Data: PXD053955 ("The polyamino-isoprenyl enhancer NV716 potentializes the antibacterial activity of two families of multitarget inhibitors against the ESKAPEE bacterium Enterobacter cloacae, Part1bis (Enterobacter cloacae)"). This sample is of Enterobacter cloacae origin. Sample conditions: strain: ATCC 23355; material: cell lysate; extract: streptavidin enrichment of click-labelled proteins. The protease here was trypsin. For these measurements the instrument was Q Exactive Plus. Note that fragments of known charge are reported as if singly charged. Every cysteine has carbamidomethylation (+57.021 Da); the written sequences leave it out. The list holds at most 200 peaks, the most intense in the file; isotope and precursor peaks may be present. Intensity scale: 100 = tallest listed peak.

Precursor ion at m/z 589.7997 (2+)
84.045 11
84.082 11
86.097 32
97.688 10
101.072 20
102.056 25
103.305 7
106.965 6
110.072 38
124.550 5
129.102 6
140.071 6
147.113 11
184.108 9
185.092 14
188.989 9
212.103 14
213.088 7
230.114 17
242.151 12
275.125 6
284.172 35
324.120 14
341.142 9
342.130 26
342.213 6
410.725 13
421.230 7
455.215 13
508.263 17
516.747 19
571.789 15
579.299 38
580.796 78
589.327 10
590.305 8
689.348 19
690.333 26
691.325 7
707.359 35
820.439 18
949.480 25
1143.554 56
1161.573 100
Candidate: QTELQASHHK (0.99)
Chemical formula: C49H79N17O17
Backbone bonds with an ion: 8 of 9
Species: Enterobacter cloacae
Neutral mass: 1177.585 Da
Marked peaks:
- 84.045: immonium E-H2O
- 84.082: immonium K-NH3
- 86.097: immonium L/I
- 101.072: a1+
- 102.056: immonium E
- 110.072: immonium H
- 129.102: y1-H2O+
- 147.113: y1+
- 212.103: b2-H2O+
- 213.088: b2-NH3+
- 230.114: b2+
- 242.151: int LQ
- 275.125: int HH
- 284.172: y2+
- 341.142: b3-H2O+
- 342.130: b3-NH3+
- 410.725: y7++
- 421.230: y3+
- 455.215: b4-NH3+
- 508.263: y4+
- 516.747: b9++
- 579.299: y5+
- 580.796: p-H2O++
- 689.348: y6-H2O+
- 690.333: y6-NH3+
- 707.359: y6+
- 820.439: y7+
- 949.480: y8+